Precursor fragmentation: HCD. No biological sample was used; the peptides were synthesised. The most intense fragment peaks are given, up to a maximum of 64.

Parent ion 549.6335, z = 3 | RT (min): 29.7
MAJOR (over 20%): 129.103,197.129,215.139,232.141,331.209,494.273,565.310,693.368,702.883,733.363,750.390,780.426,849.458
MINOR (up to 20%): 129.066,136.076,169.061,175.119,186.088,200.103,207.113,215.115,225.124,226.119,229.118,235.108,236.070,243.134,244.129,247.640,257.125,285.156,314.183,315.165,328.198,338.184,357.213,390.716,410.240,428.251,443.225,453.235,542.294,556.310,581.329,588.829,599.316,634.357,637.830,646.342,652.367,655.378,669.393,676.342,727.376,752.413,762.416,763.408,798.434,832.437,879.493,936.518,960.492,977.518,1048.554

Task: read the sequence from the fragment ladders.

The neutral mass calculated from the precursor m/z 549.6335 and charge 3+ is 1645.879 Da.

y ions read from the C-terminal end; the starting point is water plus a proton (19.018):
y1 175.119: +156.101 = R
y2 232.141: +57.022 = G
y3 331.209: +99.068 = V
y4 494.273: +163.064 = Y
y5 565.310: +71.037 = A
y6 693.368: +128.058 = Q
y7 750.390: +57.022 = G
y8 849.458: +99.068 = V
y9 977.518: +128.060 = Q
y10 1048.554: +71.036 = A
What remains between the final y ion and the whole peptide (MH+)? 598.33 = an open gap

From a start of one proton (1.007), the b ions read from the N-terminal end:
b2 243.134: +242.127 = perhaps E + L/I, or K + N (order unknown)
b? 798.434: +555.300 = an open gap

The complement of y 1048.554 lies 356.21 from b 243.134: an open gap

Partial sequence: {242.127}{356.21}AQVGQAYVGR.

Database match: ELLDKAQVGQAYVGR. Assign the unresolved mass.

The gap of 242.127 is EL, calculated 242.127.
The gap of 356.21 is LDK, calculated 356.206.
Calculated mass 1645.879 Da; observed 1645.879 Da.

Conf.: 0.99
Assignments:
immonium Y 136.076
y(1) 175.119
internal GQ 186.088
internal AQ 200.103
internal AY-28 207.113
y(2)-17 215.115
a(2) 215.139
b(2)-18 225.124
internal LD 229.118
y(2) 232.141
internal AY 235.108
b(2) 243.134
internal DK 244.129
y(4)(2+) 247.640
internal GQA 257.125
internal QVG 285.156
y(3)-17 314.183
internal DKA 315.165
internal KAQ 328.198
y(3) 331.209
internal LDK 357.213
b(7)-18(2+) 390.716
internal LDKA 428.251
internal DKAQ 443.225
b(4)-18 453.235
y(4) 494.273
y(5) 565.310
b(5)-18 581.329
y(11)(2+) 588.829
y(12)-17(2+) 637.830
y(12)(2+) 646.342
b(6)-18 652.367
y(6)-17 676.342
y(6) 693.368
y(13)(2+) 702.883
y(7)-17 733.363
y(7) 750.390
b(7)-18 780.426
b(7) 798.434
y(8)-17 832.437
y(8) 849.458
b(8)-18 879.493
b(9)-18 936.518
y(9)-17 960.492
y(9) 977.518
y(10) 1048.554